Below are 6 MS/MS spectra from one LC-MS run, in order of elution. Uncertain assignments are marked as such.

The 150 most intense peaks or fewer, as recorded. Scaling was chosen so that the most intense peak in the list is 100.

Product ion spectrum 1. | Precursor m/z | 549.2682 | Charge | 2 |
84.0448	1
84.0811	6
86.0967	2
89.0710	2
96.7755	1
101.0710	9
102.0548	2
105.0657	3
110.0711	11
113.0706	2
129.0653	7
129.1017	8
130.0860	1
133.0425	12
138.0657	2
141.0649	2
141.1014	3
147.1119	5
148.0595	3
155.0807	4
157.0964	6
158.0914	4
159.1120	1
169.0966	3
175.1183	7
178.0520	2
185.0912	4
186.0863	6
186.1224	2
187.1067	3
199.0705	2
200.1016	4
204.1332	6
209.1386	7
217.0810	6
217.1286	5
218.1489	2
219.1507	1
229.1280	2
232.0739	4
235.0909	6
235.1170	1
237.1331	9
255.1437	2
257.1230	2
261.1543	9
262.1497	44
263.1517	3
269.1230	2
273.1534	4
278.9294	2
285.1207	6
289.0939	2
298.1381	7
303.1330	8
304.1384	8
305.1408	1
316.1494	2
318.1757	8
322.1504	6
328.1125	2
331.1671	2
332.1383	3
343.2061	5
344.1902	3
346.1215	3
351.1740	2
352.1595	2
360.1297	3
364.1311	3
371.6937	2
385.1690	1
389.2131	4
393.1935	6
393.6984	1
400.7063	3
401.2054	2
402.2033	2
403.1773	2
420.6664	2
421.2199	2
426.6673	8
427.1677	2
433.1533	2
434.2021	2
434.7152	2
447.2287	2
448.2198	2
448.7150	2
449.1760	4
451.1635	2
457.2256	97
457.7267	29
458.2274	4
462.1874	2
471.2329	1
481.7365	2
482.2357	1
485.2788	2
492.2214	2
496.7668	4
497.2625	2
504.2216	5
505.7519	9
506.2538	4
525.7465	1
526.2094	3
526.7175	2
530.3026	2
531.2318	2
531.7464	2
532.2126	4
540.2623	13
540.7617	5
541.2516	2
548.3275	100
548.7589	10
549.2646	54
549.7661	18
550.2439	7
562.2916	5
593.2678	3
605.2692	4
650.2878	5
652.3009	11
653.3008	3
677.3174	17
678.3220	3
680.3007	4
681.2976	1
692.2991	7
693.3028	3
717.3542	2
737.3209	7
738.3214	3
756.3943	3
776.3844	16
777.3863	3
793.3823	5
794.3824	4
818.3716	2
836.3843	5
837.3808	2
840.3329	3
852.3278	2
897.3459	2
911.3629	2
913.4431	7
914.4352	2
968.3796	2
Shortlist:
1. SPHVDKD[Carbamidomethyl]SR: 40%
2. SPHVDK[Carbamidomethyl]DSR: 35%
Fragment matches (first sequence): y1 at 175.1183 | y2 at 262.1497 | y3 at 434.2021 | y4 at 562.2916 | y5 at 677.3174 | y6 at 776.3844 | y7 at 913.4431 | y7++ at 457.2256 | y8++ at 505.7519 | b2 at 185.0912 | b3 at 322.1504 | b4 at 421.2199 | b7 at 836.3843 | y1-NH3 at 158.0914 | y7-H2O++ at 448.2198 | y7-NH3++ at 448.7150 | b7-H2O at 818.3716 | a2 at 157.0964 | prec-H2O++ at 540.2623 | prec++ at 549.2646 | int HV-CO at 209.1386 | int PH at 235.1170 | int HV at 237.1331 | int HVD at 352.1595 | imm K-NH3 at 84.0811 | imm H at 110.0711 | y2 iso1 at 263.1517 | y7++ iso1 at 457.7267 | y7++ iso2 at 458.2274 | y8++ iso1 at 506.2538 | prec-H2O++ iso1 at 540.7617 | prec++ iso1 at 549.7661 | y5 iso1 at 678.3220 | y6 iso1 at 777.3863 | b7 iso1 at 837.3808

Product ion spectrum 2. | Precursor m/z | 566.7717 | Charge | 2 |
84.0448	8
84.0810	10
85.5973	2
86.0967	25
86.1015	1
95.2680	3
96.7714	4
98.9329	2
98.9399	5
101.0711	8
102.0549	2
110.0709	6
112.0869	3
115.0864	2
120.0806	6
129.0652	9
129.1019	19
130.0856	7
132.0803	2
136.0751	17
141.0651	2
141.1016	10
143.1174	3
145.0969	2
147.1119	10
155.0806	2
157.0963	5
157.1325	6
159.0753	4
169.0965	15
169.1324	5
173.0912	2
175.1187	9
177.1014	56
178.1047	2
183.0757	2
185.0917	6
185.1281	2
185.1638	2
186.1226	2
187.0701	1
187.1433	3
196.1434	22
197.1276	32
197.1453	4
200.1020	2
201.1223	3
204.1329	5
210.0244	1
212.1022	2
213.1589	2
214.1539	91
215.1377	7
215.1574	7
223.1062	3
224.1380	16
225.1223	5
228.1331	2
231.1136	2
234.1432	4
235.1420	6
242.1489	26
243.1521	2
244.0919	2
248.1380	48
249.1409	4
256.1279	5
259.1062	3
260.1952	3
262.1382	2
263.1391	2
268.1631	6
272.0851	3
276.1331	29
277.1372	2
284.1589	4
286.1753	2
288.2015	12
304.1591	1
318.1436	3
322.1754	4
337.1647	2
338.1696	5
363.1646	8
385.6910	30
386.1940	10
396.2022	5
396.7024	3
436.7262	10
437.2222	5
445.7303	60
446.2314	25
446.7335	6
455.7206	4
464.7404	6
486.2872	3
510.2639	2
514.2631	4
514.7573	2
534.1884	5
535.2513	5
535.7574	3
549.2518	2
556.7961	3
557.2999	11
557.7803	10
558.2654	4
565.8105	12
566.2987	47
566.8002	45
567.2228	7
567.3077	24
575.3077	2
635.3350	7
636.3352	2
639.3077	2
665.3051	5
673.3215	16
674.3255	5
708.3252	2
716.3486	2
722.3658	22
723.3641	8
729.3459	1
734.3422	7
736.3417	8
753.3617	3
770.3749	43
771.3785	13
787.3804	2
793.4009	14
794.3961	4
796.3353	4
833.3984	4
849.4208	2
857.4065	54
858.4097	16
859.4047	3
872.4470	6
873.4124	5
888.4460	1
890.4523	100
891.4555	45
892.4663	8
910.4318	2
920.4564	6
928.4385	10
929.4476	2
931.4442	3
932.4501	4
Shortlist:
1. [Carbamidomethyl]-FASPPSQGER: 85%
Fragment matches: y1 at 175.1187 | y2 at 304.1591 | y6 at 673.3215 | y6++ at 337.1647 | y7 at 770.3749 | y7++ at 385.6910 | y8 at 857.4065 | y9 at 928.4385 | b2 at 276.1331 | b3 at 363.1646 | y9-H2O at 910.4318 | y9-H2O++ at 455.7206 | a1 at 177.1014 | a2 at 248.1380 | int ASP at 256.1279 | imm E-H2O at 84.0448 | imm Q at 101.0711 | imm E at 102.0549 | imm R-NH3 at 112.0869 | imm F at 120.0806 | a1 iso1 at 178.1047 | a2 iso1 at 249.1409 | b2 iso1 at 277.1372 | y7++ iso1 at 386.1940 | y6 iso1 at 674.3255 | y7 iso1 at 771.3785 | y8 iso1 at 858.4097 | y9 iso1 at 929.4476

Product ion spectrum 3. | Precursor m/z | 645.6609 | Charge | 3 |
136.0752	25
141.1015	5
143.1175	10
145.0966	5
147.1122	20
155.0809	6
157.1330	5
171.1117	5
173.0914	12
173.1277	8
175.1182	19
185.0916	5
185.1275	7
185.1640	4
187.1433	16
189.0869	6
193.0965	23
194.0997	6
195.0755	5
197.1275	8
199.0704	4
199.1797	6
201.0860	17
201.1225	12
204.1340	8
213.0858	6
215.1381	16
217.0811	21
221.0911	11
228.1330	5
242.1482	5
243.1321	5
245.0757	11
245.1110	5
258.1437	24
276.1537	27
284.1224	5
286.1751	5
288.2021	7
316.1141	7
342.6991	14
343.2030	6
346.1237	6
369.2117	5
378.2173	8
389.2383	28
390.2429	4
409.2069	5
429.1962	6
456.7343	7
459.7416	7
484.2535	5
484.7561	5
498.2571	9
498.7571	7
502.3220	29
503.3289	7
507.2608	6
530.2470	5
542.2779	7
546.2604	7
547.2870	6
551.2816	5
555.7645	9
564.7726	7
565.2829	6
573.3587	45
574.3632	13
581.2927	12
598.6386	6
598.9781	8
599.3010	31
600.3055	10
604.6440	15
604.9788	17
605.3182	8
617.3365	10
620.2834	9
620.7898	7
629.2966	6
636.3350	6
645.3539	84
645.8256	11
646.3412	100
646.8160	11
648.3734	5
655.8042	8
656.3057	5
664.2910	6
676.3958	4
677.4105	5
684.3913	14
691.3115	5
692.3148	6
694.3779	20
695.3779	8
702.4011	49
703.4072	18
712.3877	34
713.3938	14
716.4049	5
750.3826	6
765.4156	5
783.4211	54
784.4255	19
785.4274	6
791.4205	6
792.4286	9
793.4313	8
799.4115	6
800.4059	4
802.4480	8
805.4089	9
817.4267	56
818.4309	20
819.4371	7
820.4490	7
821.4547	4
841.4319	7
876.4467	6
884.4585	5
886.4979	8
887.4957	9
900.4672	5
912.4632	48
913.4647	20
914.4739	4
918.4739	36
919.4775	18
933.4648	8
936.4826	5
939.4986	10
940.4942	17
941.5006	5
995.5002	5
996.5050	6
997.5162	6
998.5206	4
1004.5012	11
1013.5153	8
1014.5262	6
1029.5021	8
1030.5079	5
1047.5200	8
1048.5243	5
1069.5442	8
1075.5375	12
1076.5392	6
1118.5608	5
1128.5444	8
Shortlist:
1. ATLME[Carbamidomethyl]TIAETDEALIEK: 25%
2. ATLM[Carbamidomethyl]ETIAETDEALIEK: 20%
Fragment matches (first sequence): y1 at 147.1122 | y2 at 276.1537 | y3 at 389.2383 | y4 at 502.3220 | y5 at 573.3587 | y6 at 702.4011 | y7 at 817.4267 | y8 at 918.4739 | y8++ at 459.7416 | y9 at 1047.5200 | y10 at 1118.5608 | b2 at 173.0914 | b3 at 286.1751 | y2-H2O at 258.1437 | y6-H2O at 684.3913 | y6-H2O++ at 342.6991 | y8-H2O at 900.4672 | y9-H2O at 1029.5021 | b2-H2O at 155.0809 | a2 at 145.0966 | int DEA at 316.1141 | int ETD at 346.1237 | int DEAL at 429.1962 | y6-H2O++ iso1 at 343.2030 | y3 iso1 at 390.2429 | y4 iso1 at 503.3289 | y5 iso1 at 574.3632 | y6 iso1 at 703.4072 | y7 iso1 at 818.4309 | y7 iso2 at 819.4371 | y8 iso1 at 919.4775 | y9-H2O iso1 at 1030.5079 | y9 iso1 at 1048.5243

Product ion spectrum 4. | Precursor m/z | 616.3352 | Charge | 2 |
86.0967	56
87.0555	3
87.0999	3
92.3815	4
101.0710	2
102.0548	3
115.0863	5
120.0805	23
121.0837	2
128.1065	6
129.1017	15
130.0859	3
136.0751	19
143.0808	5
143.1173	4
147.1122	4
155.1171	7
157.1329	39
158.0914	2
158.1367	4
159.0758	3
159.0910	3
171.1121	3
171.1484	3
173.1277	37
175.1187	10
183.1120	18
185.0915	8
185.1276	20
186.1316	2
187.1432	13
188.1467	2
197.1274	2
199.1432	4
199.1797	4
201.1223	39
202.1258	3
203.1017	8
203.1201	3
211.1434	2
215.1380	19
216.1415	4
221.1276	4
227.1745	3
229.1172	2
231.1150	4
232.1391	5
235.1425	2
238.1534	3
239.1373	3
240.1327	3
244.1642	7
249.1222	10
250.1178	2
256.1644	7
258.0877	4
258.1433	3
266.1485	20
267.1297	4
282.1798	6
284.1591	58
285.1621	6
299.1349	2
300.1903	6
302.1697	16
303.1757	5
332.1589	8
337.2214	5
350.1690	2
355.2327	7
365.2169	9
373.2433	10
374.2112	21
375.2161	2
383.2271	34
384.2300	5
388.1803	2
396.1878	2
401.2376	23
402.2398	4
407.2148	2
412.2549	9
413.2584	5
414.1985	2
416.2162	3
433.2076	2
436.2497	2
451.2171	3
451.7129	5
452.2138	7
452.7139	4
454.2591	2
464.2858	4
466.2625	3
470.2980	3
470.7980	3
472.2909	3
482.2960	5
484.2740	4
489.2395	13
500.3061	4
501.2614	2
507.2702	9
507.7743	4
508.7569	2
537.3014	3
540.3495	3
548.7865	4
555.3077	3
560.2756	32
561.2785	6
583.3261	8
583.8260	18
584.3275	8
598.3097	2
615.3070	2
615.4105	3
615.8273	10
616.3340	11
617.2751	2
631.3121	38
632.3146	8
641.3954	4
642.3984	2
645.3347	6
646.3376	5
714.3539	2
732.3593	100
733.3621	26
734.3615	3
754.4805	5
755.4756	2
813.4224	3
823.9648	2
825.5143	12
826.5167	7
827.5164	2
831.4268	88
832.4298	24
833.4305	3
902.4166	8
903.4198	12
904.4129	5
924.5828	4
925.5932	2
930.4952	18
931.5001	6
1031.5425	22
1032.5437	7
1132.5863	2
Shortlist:
1. VTTVVTAADAAGR: 99%
Fragment matches: y1 at 175.1187 | y2 at 232.1391 | y4 at 374.2112 | y5 at 489.2395 | y6 at 560.2756 | y7 at 631.3121 | y8 at 732.3593 | y9 at 831.4268 | y9++ at 416.2162 | y10 at 930.4952 | y11 at 1031.5425 | y12 at 1132.5863 | b2 at 201.1223 | b3 at 302.1697 | b4 at 401.2376 | b5 at 500.3061 | y1-NH3 at 158.0914 | y8-H2O at 714.3539 | y9-H2O at 813.4224 | y9-H2O++ at 407.2148 | y11-H2O++ at 507.2702 | b2-H2O at 183.1120 | b3-H2O at 284.1591 | b4-H2O at 383.2271 | b5-H2O at 482.2960 | a2 at 173.1277 | a4 at 373.2433 | prec++ at 616.3340 | int AA-CO at 115.0863 | int AA at 143.0808 | int VV-CO at 171.1484 | int TT-H2O at 185.0915 | int VV at 199.1432 | int TT at 203.1017 | int TVV-H2O at 282.1798 | int TVV at 300.1903 | b2 iso1 at 202.1258 | b3-H2O iso1 at 285.1621 | b3 iso1 at 303.1757 | y4 iso1 at 375.2161 | b4-H2O iso1 at 384.2300 | b4 iso1 at 402.2398 | y11-H2O++ iso1 at 507.7743 | y6 iso1 at 561.2785 | y7 iso1 at 632.3146 | y8 iso1 at 733.3621 | y8 iso2 at 734.3615 | y9 iso1 at 832.4298 | y9 iso2 at 833.4305 | y10 iso1 at 931.5001 | y11 iso1 at 1032.5437

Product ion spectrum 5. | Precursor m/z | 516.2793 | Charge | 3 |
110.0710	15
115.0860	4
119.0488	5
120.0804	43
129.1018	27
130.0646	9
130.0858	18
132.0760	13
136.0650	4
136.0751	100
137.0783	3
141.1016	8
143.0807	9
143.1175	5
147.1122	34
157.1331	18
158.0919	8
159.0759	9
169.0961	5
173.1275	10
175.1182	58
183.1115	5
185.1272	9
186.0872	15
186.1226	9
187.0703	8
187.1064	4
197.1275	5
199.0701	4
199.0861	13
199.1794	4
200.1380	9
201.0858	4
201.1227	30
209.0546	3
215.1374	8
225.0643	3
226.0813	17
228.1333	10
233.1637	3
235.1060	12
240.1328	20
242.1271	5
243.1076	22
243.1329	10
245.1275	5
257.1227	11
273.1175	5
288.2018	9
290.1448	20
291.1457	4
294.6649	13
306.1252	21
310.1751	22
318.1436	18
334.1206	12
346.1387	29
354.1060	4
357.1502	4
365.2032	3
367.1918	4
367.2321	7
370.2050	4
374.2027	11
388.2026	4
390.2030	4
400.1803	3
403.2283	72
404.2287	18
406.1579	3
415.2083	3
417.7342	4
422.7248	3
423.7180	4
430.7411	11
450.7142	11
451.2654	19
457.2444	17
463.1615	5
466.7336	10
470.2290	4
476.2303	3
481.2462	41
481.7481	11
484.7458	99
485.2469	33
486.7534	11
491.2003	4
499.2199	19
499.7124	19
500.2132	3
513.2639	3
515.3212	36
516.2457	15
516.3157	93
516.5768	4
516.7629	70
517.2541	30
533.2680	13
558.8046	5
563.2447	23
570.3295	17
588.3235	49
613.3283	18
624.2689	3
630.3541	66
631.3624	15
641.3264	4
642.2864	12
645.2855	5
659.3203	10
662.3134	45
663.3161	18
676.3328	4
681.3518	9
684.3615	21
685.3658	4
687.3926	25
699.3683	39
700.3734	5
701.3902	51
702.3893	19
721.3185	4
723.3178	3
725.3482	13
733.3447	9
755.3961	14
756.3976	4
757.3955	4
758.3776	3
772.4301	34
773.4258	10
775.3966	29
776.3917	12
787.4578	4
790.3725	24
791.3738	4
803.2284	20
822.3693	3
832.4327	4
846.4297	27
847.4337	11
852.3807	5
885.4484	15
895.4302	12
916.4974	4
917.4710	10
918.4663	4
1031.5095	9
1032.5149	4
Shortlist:
1. AKFE[Carbamidomethyl]ELAANLIDR: 35%
2. [Carbamidomethyl]-AKFEELAANLIDR: 20%
3. AK[Carbamidomethyl]FEELAANLIDR: 15%
Fragment matches (first sequence): y1 at 175.1182 | y2 at 290.1448 | y3 at 403.2283 | y5 at 630.3541 | y6 at 701.3902 | y7 at 772.4301 | b2 at 200.1380 | b4 at 533.2680 | b5 at 662.3134 | b6 at 775.3966 | b6++ at 388.2026 | b7 at 846.4297 | b7++ at 423.7180 | b8 at 917.4710 | b9 at 1031.5095 | y1-NH3 at 158.0919 | y2-NH3 at 273.1175 | y5-NH3 at 613.3283 | y6-NH3 at 684.3615 | y7-NH3 at 755.3961 | b2-NH3 at 183.1115 | b5-NH3 at 645.2855 | b6-NH3 at 758.3776 | b7-NH3++ at 415.2083 | int AAN at 257.1227 | int LAAN at 370.2050 | imm F at 120.0804 | y2 iso1 at 291.1457 | y3 iso1 at 404.2287 | y5 iso1 at 631.3624 | b5 iso1 at 663.3161 | y6-NH3 iso1 at 685.3658 | y6 iso1 at 702.3893 | y7-NH3 iso1 at 756.3976 | b7 iso1 at 847.4337 | b8 iso1 at 918.4663 | b9 iso1 at 1032.5149

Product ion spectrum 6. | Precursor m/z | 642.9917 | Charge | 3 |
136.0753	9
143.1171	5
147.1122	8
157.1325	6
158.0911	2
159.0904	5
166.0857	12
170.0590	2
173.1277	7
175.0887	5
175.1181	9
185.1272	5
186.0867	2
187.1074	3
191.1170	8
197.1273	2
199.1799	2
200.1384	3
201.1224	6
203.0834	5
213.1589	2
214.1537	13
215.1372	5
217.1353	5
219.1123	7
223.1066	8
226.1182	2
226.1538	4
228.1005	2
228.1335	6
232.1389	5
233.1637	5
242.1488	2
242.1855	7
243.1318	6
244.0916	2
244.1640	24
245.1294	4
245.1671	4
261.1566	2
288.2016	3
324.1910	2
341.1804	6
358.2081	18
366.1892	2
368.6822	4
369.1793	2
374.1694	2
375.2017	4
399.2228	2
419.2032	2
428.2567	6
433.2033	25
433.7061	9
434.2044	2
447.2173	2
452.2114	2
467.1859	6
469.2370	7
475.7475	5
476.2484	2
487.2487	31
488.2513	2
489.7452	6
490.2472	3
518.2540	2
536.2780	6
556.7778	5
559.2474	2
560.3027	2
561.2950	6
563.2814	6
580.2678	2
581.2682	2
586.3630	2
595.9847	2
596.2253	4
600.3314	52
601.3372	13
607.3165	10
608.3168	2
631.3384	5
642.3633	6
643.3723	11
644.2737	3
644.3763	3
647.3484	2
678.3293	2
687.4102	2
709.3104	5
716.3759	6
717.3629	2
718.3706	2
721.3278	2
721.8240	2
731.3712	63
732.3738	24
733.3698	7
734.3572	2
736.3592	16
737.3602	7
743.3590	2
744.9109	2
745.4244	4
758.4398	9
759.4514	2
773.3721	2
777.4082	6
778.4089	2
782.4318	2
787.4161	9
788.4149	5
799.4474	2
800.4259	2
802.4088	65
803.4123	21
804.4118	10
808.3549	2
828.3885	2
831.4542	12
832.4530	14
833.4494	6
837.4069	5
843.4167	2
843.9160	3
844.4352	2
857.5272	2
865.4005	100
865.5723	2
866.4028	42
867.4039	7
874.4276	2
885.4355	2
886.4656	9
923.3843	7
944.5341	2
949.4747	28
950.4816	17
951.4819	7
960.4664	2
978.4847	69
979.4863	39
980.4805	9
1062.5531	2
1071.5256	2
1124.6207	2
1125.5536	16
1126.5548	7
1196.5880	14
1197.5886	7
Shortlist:
1. VLEH[Carbamidomethyl]AEEIFAMIENPK: 50%
2. VLE[Carbamidomethyl]HAEEIFAMIENPK: 15%
3. [Carbamidomethyl]-VLEHAEEIFAMIENPK: 5%
Fragment matches (first sequence): y1 at 147.1122 | y2 at 244.1640 | y3 at 358.2081 | y4 at 487.2487 | y5 at 600.3314 | y6 at 731.3712 | y6++ at 366.1892 | y7 at 802.4088 | y8 at 949.4747 | y9 at 1062.5531 | b2 at 213.1589 | b4 at 536.2780 | b5 at 607.3165 | b6 at 736.3592 | b6++ at 368.6822 | b7 at 865.4005 | b7++ at 433.2033 | b8 at 978.4847 | b8++ at 489.7452 | b9 at 1125.5536 | b9++ at 563.2814 | b10 at 1196.5880 | y2-H2O at 226.1538 | y3-NH3 at 341.1804 | y4-H2O at 469.2370 | b3-H2O at 324.1910 | b8-H2O at 960.4664 | a7 at 837.4069 | int AM-CO at 175.0887 | int FA-CO at 191.1170 | int AM at 203.0834 | int LE-CO at 215.1372 | int MI-CO at 217.1353 | int FA at 219.1123 | int IF-CO at 233.1637 | int LE at 243.1318 | int EN at 244.0916 | int MI at 245.1294 | int IF at 261.1566 | int MIE at 374.1694 | y2 iso1 at 245.1671 | b7++ iso1 at 433.7061 | b7++ iso2 at 434.2044 | y4 iso1 at 488.2513 | b8++ iso1 at 490.2472 | y5 iso1 at 601.3372 | b5 iso1 at 608.3168 | y6 iso1 at 732.3738 | b6 iso1 at 737.3602 | y7 iso1 at 803.4123 | y7 iso2 at 804.4118 | b7 iso1 at 866.4028 | b7 iso2 at 867.4039 | y8 iso1 at 950.4816 | y8 iso2 at 951.4819 | b8 iso1 at 979.4863 | b9 iso1 at 1126.5548 | b10 iso1 at 1197.5886

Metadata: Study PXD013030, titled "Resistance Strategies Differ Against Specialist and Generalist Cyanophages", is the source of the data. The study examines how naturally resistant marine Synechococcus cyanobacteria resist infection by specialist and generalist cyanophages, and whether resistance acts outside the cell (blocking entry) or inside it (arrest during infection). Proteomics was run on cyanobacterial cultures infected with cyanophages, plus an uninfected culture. The sample: organism: Synechococcus; treatment: cyanophage infection. Digestion was done with trypsin. Tandem mass spectra were obtained on Q Exactive by means of HCD fragmentation.